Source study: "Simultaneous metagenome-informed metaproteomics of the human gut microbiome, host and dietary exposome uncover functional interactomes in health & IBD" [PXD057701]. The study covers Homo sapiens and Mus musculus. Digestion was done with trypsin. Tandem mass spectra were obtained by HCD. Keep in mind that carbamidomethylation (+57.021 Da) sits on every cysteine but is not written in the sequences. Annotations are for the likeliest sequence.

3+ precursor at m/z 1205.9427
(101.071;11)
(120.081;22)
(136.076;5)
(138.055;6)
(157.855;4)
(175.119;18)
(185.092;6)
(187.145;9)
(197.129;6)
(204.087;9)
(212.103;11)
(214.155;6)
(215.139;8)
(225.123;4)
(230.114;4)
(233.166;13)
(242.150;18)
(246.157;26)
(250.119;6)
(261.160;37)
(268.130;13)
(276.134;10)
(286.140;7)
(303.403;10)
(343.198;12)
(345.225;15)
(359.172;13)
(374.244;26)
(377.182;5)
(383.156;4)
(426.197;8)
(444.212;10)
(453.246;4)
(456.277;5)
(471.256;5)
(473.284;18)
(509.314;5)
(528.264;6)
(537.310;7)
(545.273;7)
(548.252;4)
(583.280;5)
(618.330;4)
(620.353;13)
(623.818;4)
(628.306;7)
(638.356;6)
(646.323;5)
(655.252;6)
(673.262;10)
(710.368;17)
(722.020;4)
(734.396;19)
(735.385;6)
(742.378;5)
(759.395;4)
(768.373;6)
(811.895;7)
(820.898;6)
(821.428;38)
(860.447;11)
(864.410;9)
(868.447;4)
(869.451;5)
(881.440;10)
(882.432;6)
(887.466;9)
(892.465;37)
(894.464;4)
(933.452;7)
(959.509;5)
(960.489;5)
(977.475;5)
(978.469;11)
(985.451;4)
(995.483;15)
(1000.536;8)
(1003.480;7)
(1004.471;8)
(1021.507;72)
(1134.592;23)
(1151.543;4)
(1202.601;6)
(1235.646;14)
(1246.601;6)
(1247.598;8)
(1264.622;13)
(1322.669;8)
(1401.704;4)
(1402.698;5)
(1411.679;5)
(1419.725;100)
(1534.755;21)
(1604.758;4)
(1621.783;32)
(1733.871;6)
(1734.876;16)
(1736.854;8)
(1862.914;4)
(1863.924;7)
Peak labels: 1419.725 -> y13 | 1021.507 -> y9 | 821.428 -> y7 | 892.465 -> y8 | 261.160 -> b2 | 1621.783 -> y15 | 246.157 -> y2 | 374.244 -> b3 | 1134.592 -> y10 | 120.081 -> imm(F) | 1534.755 -> y14 | 734.396 -> y6 | 242.150 -> int. LQ | 175.119 -> y1 | 473.284 -> y4 | 710.368 -> y13^2+ | 1734.876 -> y16 | 995.483 -> b8 | 345.225 -> y3 | 1235.646 -> y11 | 233.166 -> a2 | 1264.622 -> b11 | 359.172 -> int. FQT-H2O | 268.130 -> int. PST-H2O | 620.353 -> y5 | 343.198 -> int. QTL | 212.103 -> int. NP | 101.071 -> imm(Q) | 881.440 -> b7 | 276.134 -> int. FQ | 444.212 -> int. QLSD | 187.145 -> int. TL-CO | 864.410 -> b7-NH3 | 215.139 -> int. TL | 1322.669 -> y12 | 1736.854 -> b15-NH3 | 1247.598 -> b11-NH3 | 286.140 -> int. PST | 545.273 -> int. PTAFQ | 537.310 -> b4 | 1863.924 -> b16-H2O | 197.129 -> int. TL-H2O | 528.264 -> int. PSTIE | 1246.601 -> b11-H2O | 638.356 -> b5 | 185.092 -> int. PS | 214.155 -> int. LQ-CO | 646.323 -> int. PTAFQT | 509.314 -> a4 | 1411.679 -> b12 | 136.076 -> imm(Y) | 377.182 -> int. FQT | 977.475 -> b8-H2O | 1402.698 -> y13-NH3 | 471.256 -> int. QTLQ | 1862.914 -> y17 | 1604.758 -> y15-NH3 | 1401.704 -> y13-H2O | 230.114 -> int. QT
Best candidate: FLLYTNENPTAFQTLQLSDPSTIEASNFQVAR
Estimated probability: 0.99
Theoretical neutral mass: 3614.7893 Da | Cleavages seen: 25 of 31 | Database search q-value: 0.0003 | From protein: Inactive pancreatic lipase-related protein 1 (Pnliprp1, Q5BKQ4) | Species: Mus musculus | Stretches of unproven order: F1-L2, N6-E7, P9-A11, Q13-L15